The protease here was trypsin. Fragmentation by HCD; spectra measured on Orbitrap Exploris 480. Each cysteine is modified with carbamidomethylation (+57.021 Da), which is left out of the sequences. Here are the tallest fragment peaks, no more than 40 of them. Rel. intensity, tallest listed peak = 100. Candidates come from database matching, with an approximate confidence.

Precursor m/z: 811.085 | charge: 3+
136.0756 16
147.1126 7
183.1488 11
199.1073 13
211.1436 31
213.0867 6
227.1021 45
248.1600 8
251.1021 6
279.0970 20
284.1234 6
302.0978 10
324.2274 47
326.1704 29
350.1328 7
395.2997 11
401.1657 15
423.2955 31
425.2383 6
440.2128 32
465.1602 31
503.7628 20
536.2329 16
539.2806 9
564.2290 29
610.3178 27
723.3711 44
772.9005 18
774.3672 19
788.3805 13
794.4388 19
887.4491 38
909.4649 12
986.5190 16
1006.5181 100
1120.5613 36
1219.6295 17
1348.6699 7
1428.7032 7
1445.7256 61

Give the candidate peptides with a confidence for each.
YDADVPLIVPEVNPDAISQFTK
Match confidence: 0.99

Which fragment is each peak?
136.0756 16 imm. Y
147.1126 7 y1
183.1488 11 internal PL-28
199.1073 13 internal PE-28
211.1436 31 internal PL
213.0867 6 internal PD
227.1021 45 internal PE
248.1600 8 y2
251.1021 6 a2
279.0970 20 b2
284.1234 6 internal PDA
302.0978 10 internal DAD
324.2274 47 internal PLI
326.1704 29 internal VPE
350.1328 7 b3
395.2997 11 ?
401.1657 15 internal DADV
423.2955 31 internal VPLI
425.2383 6 internal DVPL
440.2128 32 internal PEVN
465.1602 31 b4
503.7628 20 y9^2
536.2329 16 a5
539.2806 9 ?
564.2290 29 b5
610.3178 27 y5
723.3711 44 y13^2
772.9005 18 y14^2
774.3672 19 b7
788.3805 13 ?
794.4388 19 y7
887.4491 38 b8
909.4649 12 y8
986.5190 16 b9
1006.5181 100 y9
1120.5613 36 y10
1219.6295 17 y11
1348.6699 7 y12
1428.7032 7 y13-17
1445.7256 61 y13

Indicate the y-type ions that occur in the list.
y1, y2, y5, y7, y8, y9, y10, y11, y12, y13 and y14.

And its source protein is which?
Aspartate-semialdehyde dehydrogenase (asd, Q1MA42, Rhizobium johnstonii), residues 100 to 121 (other genes whose proteins hold it: 2).

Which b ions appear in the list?
b2, b3, b4, b5, b7, b8 and b9.